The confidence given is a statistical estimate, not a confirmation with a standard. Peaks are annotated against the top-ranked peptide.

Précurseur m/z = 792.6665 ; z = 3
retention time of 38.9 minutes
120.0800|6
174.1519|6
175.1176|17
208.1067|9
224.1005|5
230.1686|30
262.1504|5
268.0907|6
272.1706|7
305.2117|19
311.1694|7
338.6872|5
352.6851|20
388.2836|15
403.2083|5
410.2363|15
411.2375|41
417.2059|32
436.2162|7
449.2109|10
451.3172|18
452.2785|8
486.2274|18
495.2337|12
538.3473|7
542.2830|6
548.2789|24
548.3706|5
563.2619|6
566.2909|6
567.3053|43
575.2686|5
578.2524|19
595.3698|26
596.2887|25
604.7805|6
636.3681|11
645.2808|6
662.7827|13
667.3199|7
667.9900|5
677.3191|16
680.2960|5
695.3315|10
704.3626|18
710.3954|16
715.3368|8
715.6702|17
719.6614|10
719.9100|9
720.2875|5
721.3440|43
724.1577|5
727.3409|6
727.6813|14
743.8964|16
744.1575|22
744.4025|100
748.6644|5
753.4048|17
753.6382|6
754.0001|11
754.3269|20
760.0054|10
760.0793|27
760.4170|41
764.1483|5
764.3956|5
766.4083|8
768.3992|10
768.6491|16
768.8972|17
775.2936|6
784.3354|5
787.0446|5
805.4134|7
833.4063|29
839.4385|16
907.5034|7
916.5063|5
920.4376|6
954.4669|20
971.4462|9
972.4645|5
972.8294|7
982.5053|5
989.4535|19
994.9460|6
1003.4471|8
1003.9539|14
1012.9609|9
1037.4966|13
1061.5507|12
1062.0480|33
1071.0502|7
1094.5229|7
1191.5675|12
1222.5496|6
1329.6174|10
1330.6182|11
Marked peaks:
- 595.3698: y(3)
- 710.3954: y(4)
- 839.4385: y(5)
- 954.4669: y(6)
- 645.2808: y(9)^2+
- 452.2785: b(1)
- 567.3053: b(2)
- 704.3626: b(3)
- 352.6851: b(3)^2+
- 833.4063: b(4)
- 417.2059: b(4)^2+
- 920.4376: b(5)
- 1037.4966: y(7)-H3PO4
- 1094.5229: y(8)-H3PO4
- 1191.5675: y(9)-H3PO4
- 596.2887: y(9)-H3PO4^2+
- 989.4535: b(6)-H3PO4
- 495.2337: b(6)-H3PO4^2+
- 662.7827: b(9)-H3PO4^2+
- 720.2875: b(10)-H3PO4^2+
- 805.4134: a(4)
- 760.0054: precursor-H3PO4^3+
- 120.0800: F immonium
- 305.2117: tag ion
ID: (+304.21)-FDHESS(+79.97)PGT(+79.97)DEDK(+304.21)SG
Estimated probability: 95%
Mods: a TMTpro tag on the N-terminus, phosphorylation on S6, phosphorylation on T9 and a TMTpro tag on K13; Molecular formula: C81[13C]14H146N20[15N]4O42P2; Calculated mass: 2374.9853 Da; Error: -3.2 ppm; Share of listed intensity explained: 29%; Backbone bonds with an ion: 10 of 14; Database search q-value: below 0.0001; Stretches of unproven order: P7-T9, K13-G15

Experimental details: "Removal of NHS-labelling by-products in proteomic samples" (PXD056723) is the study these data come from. Species in the dataset: Homo sapiens and Bos taurus. Sample details: strain: Expi293; material: cell line tryptic peptides; treatment: pooled quench conditions; extract: phosphopeptide enriched (Zr IMAC); pooled channels: Tris, hydroxylamine, methylamine quench. The digest was prepared with trypsin. Acquisition: HCD on Orbitrap Ascend.